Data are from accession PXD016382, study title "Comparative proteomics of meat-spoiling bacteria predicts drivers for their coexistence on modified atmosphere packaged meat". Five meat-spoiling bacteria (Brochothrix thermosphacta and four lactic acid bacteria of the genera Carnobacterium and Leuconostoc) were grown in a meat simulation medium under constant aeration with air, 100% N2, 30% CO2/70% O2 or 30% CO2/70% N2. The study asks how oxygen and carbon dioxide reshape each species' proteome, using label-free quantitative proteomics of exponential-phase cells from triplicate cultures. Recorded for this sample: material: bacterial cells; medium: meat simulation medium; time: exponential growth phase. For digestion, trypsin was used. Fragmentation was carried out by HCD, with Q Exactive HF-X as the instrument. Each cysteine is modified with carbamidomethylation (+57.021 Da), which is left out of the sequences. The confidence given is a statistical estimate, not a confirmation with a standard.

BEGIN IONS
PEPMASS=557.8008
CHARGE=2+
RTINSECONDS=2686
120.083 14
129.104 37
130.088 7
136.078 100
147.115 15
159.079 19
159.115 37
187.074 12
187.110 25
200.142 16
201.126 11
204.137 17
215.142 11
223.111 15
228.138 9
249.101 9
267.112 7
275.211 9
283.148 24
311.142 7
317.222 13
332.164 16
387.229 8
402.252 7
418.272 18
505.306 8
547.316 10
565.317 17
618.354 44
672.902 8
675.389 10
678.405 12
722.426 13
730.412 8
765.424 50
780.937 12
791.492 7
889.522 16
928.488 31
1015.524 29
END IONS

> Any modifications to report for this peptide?
None to report.

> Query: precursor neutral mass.
The m/z less the proton mass (1.00728), all multiplied by 2, is 1113.587 Da.

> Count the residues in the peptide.
The peptide is 10 residues long.

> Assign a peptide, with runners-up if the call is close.
* VSYFAETIGK 0.99

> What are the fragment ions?
136.078: Imm-Y | 765.424: y7 | 618.354: y6 | 129.104: y1-H2O | 159.115: a2 | 928.488: y8 | 1015.524: y9 | 187.110: b2 | 283.148: int(YF-CO) | 418.272: y4 | 204.137: y2 | 332.164: b3-H2O | 147.115: y1 | 120.083: Imm-F | 317.222: y3 | 215.142: int(TI) | 547.316: y5 | 130.088: y1-NH3 | 311.142: int(YF)
Probably mixed in: HGDINQSELLYLNR (3+, m/z 557.96): 402.252: y3 | 565.317: y4 | 678.405: y5 | 791.492: y6